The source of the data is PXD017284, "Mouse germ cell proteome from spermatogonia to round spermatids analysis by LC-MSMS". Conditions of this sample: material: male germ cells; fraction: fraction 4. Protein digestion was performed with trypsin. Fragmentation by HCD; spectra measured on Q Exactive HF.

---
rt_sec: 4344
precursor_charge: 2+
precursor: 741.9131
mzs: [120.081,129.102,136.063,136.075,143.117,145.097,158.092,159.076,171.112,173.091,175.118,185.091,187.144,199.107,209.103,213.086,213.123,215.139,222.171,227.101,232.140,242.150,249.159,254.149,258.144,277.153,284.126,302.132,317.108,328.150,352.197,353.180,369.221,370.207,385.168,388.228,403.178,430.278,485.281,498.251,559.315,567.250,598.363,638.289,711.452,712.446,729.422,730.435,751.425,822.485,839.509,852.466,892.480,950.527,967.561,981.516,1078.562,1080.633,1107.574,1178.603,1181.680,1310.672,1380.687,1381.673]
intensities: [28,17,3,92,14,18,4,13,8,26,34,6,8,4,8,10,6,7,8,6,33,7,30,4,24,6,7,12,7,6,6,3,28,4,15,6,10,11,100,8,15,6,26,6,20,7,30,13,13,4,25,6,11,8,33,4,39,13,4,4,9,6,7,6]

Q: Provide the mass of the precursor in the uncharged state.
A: The calculation (m/z − 1.00728) × 2 returns 1481.812 Da.

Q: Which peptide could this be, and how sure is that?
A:
* TAETLQQLLPGVGR, probability 0.99

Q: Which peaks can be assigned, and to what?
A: 145.097 (a2) | 158.092 (y1-NH3) | 173.091 (b2) | 175.118 (y1) | 187.144 (internal TL-CO) | 215.139 (internal TL) | 232.140 (y2) | 242.150 (internal LQ) | 254.149 (internal PGV) | 284.126 (b3-H2O) | 302.132 (b3) | 370.207 (internal LQQ) | 385.168 (b4-H2O) | 388.228 (y4) | 403.178 (b4) | 485.281 (y5) | 498.251 (b5-H2O) | 598.363 (y6) | 711.452 (y7) | 822.485 (y8-NH3) | 839.509 (y8) | 950.527 (y9-NH3) | 967.561 (y9) | 981.516 (b9-NH3) | 1078.562 (b10-NH3) | 1080.633 (y10) | 1181.680 (y11)

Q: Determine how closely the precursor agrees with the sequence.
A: The calculated m/z equals 741.9174; accordingly, the error equals -5.8 ppm.